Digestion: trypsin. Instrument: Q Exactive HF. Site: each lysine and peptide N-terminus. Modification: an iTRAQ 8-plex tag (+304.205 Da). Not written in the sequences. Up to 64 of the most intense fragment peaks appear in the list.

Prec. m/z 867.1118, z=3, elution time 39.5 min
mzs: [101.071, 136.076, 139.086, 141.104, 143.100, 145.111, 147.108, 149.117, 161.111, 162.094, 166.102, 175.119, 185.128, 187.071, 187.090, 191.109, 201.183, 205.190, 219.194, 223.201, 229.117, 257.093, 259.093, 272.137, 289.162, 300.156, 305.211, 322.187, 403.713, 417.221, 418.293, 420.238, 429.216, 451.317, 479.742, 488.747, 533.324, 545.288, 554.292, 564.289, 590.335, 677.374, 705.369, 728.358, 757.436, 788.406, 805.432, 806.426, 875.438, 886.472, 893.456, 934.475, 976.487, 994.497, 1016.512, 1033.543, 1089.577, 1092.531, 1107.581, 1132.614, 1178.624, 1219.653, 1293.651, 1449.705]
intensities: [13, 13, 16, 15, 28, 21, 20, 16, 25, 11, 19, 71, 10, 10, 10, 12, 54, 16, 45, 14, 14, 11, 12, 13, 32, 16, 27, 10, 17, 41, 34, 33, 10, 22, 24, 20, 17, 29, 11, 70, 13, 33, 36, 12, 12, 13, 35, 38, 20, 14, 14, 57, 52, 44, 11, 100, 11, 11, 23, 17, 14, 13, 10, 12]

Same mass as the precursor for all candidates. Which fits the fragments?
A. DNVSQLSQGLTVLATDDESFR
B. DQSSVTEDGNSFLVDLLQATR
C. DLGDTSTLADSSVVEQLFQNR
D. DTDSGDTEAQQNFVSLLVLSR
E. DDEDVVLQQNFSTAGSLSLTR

DLGDTSTLADSSVVEQLFQNR (C). How many b and y ions match? 4 for A, 2 for B, 19 for C, 2 for D and 2 for E.

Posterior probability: 0.99
Marked peaks:
m/z 1033.543: y8
m/z 175.119: y1
m/z 564.289: y4
m/z 934.475: y7
m/z 976.487: b7-H2O
m/z 994.497: b7
m/z 417.221: y3
m/z 806.426: b5
m/z 705.369: b4
m/z 805.432: y6
m/z 420.238: b1
m/z 677.374: y5
m/z 289.162: y2
m/z 305.211: cleaved tag
m/z 1107.581: b8
m/z 875.438: b6-H2O
m/z 533.324: b2
m/z 1132.614: y9
m/z 300.156: internal-LAD
m/z 893.456: b6
m/z 229.117: internal-VE
m/z 1178.624: b9
m/z 272.137: y2-NH3
m/z 788.406: b5-H2O
m/z 1219.653: y10
m/z 101.071: imm. Q
m/z 1449.705: b12-H2O
m/z 1016.512: y8-NH3
m/z 1089.577: b8-H2O
m/z 187.071: internal-AD
m/z 1293.651: b10
m/z 185.128: internal-LA